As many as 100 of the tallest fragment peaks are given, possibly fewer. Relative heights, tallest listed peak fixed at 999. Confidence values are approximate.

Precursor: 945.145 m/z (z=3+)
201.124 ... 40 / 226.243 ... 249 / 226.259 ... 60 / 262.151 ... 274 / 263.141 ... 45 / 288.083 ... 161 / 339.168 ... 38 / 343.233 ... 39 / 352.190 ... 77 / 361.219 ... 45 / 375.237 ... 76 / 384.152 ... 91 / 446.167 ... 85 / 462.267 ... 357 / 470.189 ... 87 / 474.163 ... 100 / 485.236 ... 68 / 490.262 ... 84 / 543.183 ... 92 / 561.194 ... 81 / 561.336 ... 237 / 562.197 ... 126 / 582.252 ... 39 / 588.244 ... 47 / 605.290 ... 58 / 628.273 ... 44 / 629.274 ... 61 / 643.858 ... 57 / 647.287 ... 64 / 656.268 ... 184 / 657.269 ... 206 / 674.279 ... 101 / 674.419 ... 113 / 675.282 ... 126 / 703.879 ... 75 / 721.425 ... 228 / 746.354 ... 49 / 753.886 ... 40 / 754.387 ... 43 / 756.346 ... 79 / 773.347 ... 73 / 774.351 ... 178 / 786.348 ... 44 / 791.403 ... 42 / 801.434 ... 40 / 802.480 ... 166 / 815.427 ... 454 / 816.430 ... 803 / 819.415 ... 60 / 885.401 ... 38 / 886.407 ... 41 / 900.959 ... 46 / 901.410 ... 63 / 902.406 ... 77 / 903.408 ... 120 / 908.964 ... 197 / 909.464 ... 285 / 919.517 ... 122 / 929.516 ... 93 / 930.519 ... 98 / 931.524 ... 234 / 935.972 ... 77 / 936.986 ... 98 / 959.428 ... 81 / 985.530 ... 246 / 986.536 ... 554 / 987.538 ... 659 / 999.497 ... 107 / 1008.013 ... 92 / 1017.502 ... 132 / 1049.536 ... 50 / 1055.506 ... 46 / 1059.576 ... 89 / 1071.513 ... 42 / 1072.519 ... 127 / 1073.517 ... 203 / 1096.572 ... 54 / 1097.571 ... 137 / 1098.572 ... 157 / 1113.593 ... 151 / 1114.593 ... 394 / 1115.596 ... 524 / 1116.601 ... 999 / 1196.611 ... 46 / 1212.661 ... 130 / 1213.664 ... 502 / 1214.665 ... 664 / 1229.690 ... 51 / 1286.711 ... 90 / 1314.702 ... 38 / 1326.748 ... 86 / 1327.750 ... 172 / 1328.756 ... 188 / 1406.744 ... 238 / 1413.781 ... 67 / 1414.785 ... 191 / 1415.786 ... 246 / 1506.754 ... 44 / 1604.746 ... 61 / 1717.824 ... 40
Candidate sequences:
- VTGIAS[Phospho]PLPTPGGGDFGIGQEQIVSISR, 0.95
Molecular formula: C121H198N33O43P; Backbone bonds with an ion: 14 of 27; Observed mass: 2832.413 Da
Fragment ions: b2 at 201.124 | y2 at 262.151 | y3 at 375.237 | int. PGGGD at 384.152 | y4 at 462.267 | y5 at 561.336 | y12^2+ at 643.858 | y6 at 674.419 | b8-98 at 721.425 | y7 at 802.480 | y18^2+ at 908.964 | y18^2+ 13C at 909.464 | b10-98 at 919.517 | y8 at 931.524 | b10-18 at 999.497 | y20^2+ at 1008.013 | b10 at 1017.502 | y9 at 1059.576 | y10 at 1116.601 | y11-17 at 1212.661 | y11 at 1229.690 | y12 at 1286.711 | b17-98 at 1506.754 | b17 at 1604.746 | b18 at 1717.824

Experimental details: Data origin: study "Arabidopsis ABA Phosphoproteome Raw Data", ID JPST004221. The origin of the sample is Arabidopsis thaliana. Sample conditions: strain: Col-0; genotype: wild type; material: root; treatment: abscisic acid (ABA); dose: 50 µM; time: 0 min; extract: phosphopeptide enrichment (HAMMOC). Digestion enzyme: trypsin. Fragmentation: HCD; instrument: Q Exactive.